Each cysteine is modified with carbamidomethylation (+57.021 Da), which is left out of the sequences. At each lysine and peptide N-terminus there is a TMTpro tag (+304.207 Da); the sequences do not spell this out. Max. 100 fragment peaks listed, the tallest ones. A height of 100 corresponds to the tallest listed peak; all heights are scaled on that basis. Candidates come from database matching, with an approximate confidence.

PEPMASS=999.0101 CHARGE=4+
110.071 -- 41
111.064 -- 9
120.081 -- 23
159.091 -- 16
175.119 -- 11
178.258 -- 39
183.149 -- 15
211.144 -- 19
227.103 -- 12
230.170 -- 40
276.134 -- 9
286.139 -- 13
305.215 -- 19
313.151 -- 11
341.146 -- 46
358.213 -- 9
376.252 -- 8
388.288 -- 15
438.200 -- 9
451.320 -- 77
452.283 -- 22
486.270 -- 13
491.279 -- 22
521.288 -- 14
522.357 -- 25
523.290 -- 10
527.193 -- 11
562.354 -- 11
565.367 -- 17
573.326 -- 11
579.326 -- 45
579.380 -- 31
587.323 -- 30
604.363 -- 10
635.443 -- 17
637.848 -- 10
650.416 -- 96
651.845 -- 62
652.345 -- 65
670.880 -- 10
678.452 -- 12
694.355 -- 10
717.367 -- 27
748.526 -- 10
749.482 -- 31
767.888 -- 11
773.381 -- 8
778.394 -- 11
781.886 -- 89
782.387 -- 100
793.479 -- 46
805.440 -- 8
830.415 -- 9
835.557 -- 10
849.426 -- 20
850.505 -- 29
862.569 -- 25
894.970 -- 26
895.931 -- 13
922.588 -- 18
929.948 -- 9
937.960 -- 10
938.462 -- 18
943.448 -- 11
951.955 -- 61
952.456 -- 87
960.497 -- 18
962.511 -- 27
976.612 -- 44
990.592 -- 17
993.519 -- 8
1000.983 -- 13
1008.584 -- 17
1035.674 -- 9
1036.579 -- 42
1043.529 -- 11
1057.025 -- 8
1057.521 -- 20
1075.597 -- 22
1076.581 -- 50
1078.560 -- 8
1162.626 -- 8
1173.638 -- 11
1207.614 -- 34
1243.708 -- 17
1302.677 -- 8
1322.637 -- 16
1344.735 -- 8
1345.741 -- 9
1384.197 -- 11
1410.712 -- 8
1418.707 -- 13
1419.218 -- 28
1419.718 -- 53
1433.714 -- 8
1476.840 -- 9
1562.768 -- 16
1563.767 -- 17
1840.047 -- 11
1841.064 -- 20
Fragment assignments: 451.320: y1 +K, 579.380: y2 +Q, 650.416: y3 +A, 749.482: y4 +V, 862.569: y5 +L, 976.612: y6 +N, 452.283: b1 +F, 565.367: b2 +I, 678.452: b3 +L, 793.479: b4 +D, 850.505: b5 +G, 1036.579: b6 +W, 1173.638: b7 +H, 587.323: b7(2+), 1302.677: b8 +E, 651.845: b8(2+), 1433.714: b9 +M, 717.367: b9(2+), 1562.768: b10 +E, 781.886: b10(2+), 830.415: b11(2+) +P, 951.955: b13(2+) +EN, 1057.025: b15(2+) +PL, 562.354: y2-NH3, 1207.614: y19-NH3(2+), 1563.767: y24-NH3(2+), 943.448: b13-NH3(2+), 1008.584: a6, 183.149: internal-PL-CO, 211.144: internal-PL, 227.103: internal-EP, 276.134: internal-FQ, 286.139: internal-LDG, 313.151: internal-QPS, 341.146: internal-PEN, 358.213: internal-PLF, 438.200: internal-PENP, 486.270: internal-PLFQ, 527.193: internal-HEME, 110.071: imm H, 120.081: imm F, 159.091: imm W, 305.215: tag ion, 652.345: b8(2+) M+1, 782.387: b10(2+) M+1, 952.456: b13(2+) M+1
Putative peptide: FILDGWHEMEPENPLFQPSPSM(ox)NNLVAQK
Probability: 0.99
PTMs: oxidation on M22
Mass error: +0.4 ppm
Explained intensity: 61%
Backbone bonds with an ion: 19 of 28
From protein: Hydroxyacyl-coenzyme A dehydrogenase, mitochondrial (Hadh, Q61425)
Protein positions: 272-300
Residues the ladder does not order: E12-N13, P14-L15, F16-N23
Probable co-eluting peptide: TDEQALLSSILAK, 2+, precursor 999.09. Ions: 521.288: b2, 522.357: y2, 635.443: y3, 748.526: y4, 778.394: b4, 835.557: y5, 849.426: b5, 922.588: y6, 962.511: b6, 1035.674: y7, 1075.597: b7, 1162.626: b8

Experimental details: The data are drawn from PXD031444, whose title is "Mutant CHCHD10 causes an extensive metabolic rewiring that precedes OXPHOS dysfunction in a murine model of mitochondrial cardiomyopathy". Taxon: Mus musculus. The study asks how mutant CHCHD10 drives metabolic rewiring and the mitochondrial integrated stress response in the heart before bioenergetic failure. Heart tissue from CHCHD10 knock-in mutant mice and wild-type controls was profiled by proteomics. Digestion protease: trypsin. Acquisition: HCD on Orbitrap Fusion Lumos.